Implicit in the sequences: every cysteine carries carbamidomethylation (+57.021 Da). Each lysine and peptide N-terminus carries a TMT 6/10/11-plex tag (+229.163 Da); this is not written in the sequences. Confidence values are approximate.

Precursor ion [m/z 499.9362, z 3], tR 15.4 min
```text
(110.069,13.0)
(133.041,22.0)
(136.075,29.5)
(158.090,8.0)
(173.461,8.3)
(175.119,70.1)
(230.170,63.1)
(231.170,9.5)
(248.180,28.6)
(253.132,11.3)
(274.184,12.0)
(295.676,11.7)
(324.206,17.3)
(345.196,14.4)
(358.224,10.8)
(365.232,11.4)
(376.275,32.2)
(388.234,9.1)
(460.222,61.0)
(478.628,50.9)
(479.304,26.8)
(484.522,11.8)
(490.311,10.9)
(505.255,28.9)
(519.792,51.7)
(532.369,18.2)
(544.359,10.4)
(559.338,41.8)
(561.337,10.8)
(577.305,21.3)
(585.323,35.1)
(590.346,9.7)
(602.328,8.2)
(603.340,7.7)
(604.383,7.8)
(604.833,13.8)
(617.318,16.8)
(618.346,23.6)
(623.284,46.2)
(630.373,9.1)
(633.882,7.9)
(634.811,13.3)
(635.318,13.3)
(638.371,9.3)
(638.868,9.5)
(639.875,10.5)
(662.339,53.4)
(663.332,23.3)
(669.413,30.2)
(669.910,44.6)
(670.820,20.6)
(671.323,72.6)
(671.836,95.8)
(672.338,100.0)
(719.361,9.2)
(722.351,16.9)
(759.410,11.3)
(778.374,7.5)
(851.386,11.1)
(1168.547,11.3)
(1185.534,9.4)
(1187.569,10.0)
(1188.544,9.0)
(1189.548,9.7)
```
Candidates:
1) DDYVEKDR, probability 0.99
Modifications: only the fixed ones | Calculated mass: 1496.7877 Da | Mass error: -0.6 ppm | Explained intensity: 33% | Backbone bonds with an ion: 7 of 7 | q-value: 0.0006 | From protein: Ribulose bisphosphate carboxylase large chain (rbcL, O03042) | Location: 351-358 | Taxon: Arabidopsis thaliana | Observed mass: 1496.787 Da | Residues whose order the peaks leave open: none
Matched peaks: 175.12 y1 +R; 324.21 y3²⁺ +KD; 519.79 y6²⁺ +YVE; 577.31 y7²⁺ +D; 345.20 b1 +D; 460.22 b2 +D; 623.28 b3 +Y; 722.35 b4 +V; 851.39 b5 +E; 604.83 b6²⁺ +K; 662.34 b7²⁺ +D; 158.09 y1-NH3; 630.37 y3-NH3; 759.41 y4-NH3; 136.08 Imm-Y; 230.17 whole tag

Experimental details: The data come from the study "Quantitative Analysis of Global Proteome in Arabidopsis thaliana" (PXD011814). Sample organism: Arabidopsis thaliana. The sample: material: seedling. Protease used: trypsin. The measurements used Q Exactive as the mass spectrometer and HCD for fragmentation.